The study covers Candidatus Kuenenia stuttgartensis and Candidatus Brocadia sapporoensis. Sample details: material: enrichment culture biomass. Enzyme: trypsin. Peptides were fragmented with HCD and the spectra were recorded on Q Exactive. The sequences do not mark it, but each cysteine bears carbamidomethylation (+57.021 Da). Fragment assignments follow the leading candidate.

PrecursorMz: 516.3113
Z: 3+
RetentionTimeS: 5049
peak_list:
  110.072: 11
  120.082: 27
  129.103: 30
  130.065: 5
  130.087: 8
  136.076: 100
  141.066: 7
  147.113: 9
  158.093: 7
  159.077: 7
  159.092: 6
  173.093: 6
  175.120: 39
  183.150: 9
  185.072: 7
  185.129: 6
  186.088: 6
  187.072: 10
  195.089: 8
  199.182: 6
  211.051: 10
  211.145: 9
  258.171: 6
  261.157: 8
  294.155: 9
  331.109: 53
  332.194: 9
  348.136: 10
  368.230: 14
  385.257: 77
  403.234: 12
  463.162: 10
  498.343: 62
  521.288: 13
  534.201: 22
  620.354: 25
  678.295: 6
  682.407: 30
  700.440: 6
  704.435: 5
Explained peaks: 147.113 is y1 +K | 261.157 is y2 +N | 332.194 is y3 +A | 403.234 is y4 +A | 700.440 is y7 +ALI | 195.089 is b2 +GH | 294.155 is b3 +V | 521.288 is b5 +LN | 620.354 is b6 +V | 129.103 is y1-H2O | 130.087 is y1-NH3 | 110.072 is imm(H)
Assignment: GHVLNVVQALIAANK - almost certain, 99%
PTMs: none | Precursor error: +8.4 ppm | Matched intensity: 21% | Backbone bonds with an ion: 9 of 14 | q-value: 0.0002 | Protein match: Flotillin-like protein FloA (floA, A0A6G7GWM8) | Protein's organism: Kuenenia stuttgartiensis | Neutral mass: 1545.912 Da | Order taken from the database: G1-H2, L4-N5, V7-Q8, A9-I11